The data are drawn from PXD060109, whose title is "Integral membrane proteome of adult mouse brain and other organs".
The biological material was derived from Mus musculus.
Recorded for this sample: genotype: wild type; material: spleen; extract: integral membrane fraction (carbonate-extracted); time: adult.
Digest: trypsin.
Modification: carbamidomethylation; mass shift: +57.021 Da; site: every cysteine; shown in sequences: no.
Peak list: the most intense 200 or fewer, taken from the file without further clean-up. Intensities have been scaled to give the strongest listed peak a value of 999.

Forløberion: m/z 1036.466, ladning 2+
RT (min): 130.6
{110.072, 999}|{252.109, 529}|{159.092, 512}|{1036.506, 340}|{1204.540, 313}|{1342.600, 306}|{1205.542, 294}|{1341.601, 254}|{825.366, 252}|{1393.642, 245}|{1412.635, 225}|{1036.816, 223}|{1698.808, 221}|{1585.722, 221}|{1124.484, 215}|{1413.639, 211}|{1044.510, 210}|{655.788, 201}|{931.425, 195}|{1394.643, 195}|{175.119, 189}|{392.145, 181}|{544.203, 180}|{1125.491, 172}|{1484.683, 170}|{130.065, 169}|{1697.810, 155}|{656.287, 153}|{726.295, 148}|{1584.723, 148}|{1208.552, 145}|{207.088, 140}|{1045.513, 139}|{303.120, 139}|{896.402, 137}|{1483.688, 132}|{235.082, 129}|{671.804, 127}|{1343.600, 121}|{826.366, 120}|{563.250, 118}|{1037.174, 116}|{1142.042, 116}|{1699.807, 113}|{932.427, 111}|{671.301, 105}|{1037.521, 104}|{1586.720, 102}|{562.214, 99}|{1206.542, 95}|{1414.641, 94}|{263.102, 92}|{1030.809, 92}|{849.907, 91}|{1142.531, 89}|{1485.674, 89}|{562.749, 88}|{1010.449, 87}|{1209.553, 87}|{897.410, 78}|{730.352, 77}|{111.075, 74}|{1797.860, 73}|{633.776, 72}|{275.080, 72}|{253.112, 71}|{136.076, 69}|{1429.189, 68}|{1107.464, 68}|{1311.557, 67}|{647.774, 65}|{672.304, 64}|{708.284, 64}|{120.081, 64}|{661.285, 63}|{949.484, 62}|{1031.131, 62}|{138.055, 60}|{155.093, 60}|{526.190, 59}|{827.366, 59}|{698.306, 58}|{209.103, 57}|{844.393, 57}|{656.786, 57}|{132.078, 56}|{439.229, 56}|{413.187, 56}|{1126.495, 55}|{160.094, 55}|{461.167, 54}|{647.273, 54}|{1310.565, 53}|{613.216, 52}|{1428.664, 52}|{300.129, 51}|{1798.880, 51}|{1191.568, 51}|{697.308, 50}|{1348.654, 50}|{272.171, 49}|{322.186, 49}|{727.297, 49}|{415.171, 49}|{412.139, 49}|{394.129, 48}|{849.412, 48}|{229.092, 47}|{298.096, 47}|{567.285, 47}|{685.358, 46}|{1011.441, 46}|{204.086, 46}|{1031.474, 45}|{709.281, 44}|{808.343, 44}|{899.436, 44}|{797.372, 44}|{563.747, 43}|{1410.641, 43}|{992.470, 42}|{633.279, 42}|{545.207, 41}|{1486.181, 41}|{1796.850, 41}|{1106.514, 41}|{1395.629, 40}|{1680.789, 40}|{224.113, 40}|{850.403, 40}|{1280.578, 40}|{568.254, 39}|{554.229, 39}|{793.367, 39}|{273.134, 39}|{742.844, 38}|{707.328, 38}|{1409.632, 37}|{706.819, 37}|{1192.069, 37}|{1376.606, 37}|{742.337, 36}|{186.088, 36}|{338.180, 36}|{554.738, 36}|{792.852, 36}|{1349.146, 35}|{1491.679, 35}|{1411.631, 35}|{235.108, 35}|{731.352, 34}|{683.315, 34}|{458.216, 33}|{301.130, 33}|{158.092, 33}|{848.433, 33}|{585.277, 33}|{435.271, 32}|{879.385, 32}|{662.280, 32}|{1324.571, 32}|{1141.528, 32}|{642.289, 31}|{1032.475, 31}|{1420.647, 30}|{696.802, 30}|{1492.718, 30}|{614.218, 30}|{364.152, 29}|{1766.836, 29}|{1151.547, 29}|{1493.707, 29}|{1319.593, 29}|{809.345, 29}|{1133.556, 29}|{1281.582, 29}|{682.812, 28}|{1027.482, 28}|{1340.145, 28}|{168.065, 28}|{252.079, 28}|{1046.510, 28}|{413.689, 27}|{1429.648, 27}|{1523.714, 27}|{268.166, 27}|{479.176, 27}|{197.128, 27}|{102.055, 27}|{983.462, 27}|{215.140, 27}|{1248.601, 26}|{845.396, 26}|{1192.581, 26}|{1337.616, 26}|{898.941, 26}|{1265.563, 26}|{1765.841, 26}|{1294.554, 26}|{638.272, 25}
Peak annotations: y1 +R = 175.119; y2 +F = 322.186; y3 +I = 435.271; y5 +SY = 685.358; y6 +Y = 848.433; y7 +T = 949.484; y9 +SD = 1151.547; y10 +G = 1208.552; y12 +GQ = 1393.642; y13 +V = 1492.718; y14(2+) +T = 797.372; y15 +S = 1680.789; b2 +[+27.9949]-SF = 263.102; b3 +E = 392.145; b4 +S = 479.176; y1-NH3 = 158.092; y11-NH3 = 1319.593; y12-NH3 = 1376.606; y16-H2O(2+) = 896.402; b4-H2O = 461.167; b5-H2O = 562.214; b6-H2O = 661.285; a2 = 235.108; a3 = 364.152; immonium E = 102.055; immonium F = 120.081; immonium Y = 136.076; y10 M+1 = 1209.553; y12 M+1 = 1394.643
Best hit: [+27.9949]-SFESTVGQGSDTYSYIFR
ID confidence: long shot, 30%
Close rivals: S[+27.9949]FESTVGQGSDTYSYIFR (long shot, 5%)
The fragments leave the site open.